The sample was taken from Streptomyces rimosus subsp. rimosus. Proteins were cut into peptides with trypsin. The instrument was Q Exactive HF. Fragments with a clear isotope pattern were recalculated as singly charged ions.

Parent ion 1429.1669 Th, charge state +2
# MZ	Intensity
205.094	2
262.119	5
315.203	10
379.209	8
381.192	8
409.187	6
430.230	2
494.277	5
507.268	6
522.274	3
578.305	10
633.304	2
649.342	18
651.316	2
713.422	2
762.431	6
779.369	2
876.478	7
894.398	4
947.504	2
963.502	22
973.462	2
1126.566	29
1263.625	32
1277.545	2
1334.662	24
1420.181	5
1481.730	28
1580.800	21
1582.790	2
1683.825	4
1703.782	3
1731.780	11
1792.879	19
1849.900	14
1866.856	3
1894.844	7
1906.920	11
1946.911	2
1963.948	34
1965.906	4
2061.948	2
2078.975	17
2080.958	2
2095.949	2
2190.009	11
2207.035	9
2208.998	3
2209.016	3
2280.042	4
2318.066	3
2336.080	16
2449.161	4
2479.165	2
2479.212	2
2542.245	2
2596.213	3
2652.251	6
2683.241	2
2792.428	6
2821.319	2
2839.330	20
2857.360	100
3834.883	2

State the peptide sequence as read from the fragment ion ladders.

Since the precursor at m/z 1429.1669 has charge 2+, its neutral mass is 2856.319 Da.

Here is the y series, read from the C-terminus and starting from water plus a proton (19.018):
y? 379.209: +360.191 = an open gap
y? 507.268: +128.059 = Q
y? 578.305: +71.037 = A
y? 649.342: +71.037 = A
y? 762.431: +113.089 = L/I
y? 876.478: +114.047 = N
y? 963.502: +87.024 = S
y? 1126.566: +163.064 = Y
y? 1263.625: +137.059 = H
y? 1334.662: +71.037 = A
y? 1481.730: +147.068 = F
y? 1580.800: +99.070 = V
y? 1792.879: +212.079 = tentatively D + P, order unknown
y? 1849.900: +57.021 = G
y? 1906.920: +57.020 = G
y? 1963.948: +57.028 = G
y? 2078.975: +115.027 = D
y? 2207.035: +128.060 = Q
y? 2336.080: +129.045 = E
y? 2449.161: +113.081 = L/I
y? 2596.213: +147.052 = F
From the last y ion to the whole peptide (MH+): 261.11 = tentatively F + N, order unknown

From the N-terminus, the b series, with one proton (1.007) as its origin:
b? 262.119: +261.112 = tentatively F + N, order unknown
b? 409.187: +147.068 = F
b? 522.274: +113.087 = L/I
b? 651.316: +129.042 = E
b? 779.369: +128.053 = Q
b? 894.398: +115.029 = D
b? 1277.545: +383.147 = an open gap
b? 1731.780: +454.235 = an open gap
b? 1894.844: +163.064 = Y
b? 2208.998: +314.154 = tentatively Q + W, order unknown
b? 2280.042: +71.044 = A
b? 2683.241: +403.199 = an open gap
From the last b ion to the whole peptide (MH+, less water): 156.07 = R

Joining the ladders at b 2683.241 and y 379.209: 204.12 = an open gap

These singly charged ions give only part of the sequence: (261.112 Da)FLEQDGGG(212.079 Da)VFAHYSNLAAQ(204.12 Da)R. I and L are not distinguished.

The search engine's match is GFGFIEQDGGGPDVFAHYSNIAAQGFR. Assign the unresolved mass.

Gap 261.112 -> GFG (261.111)
Gap 212.079 -> PD (212.080)
Gap 204.12 -> GF (204.090)
Peptide mass: 2856.326 Da (calculated).

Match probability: 0.99
Peak assignments: {"379.209": "y3", "507.268": "y4", "578.305": "y5", "649.342": "y6", "762.431": "y7", "876.478": "y8", "963.502": "y9", "1126.566": "y10", "1263.625": "y11", "1334.662": "y12", "1481.730": "y13", "1580.800": "y14", "1792.879": "y16", "1849.900": "y17", "1906.920": "y18", "1963.948": "y19", "2078.975": "y20", "2207.035": "y21", "2336.080": "y22", "2449.161": "y23", "2596.213": "y24", "262.119": "b3", "409.187": "b4", "522.274": "b5", "651.316": "b6", "779.369": "b7", "894.398": "b8", "1277.545": "b13", "1731.780": "b17", "1894.844": "b18", "2208.998": "b21", "2280.042": "b22", "2683.241": "b26", "1946.911": "y19-NH3", "973.462": "y19-H2O²⁺", "2061.948": "y20-NH3", "2190.009": "y21-NH3", "2318.066": "y22-H2O", "633.304": "b6-H2O", "381.192": "a4", "494.277": "a5", "1703.782": "a17", "1866.856": "a18"}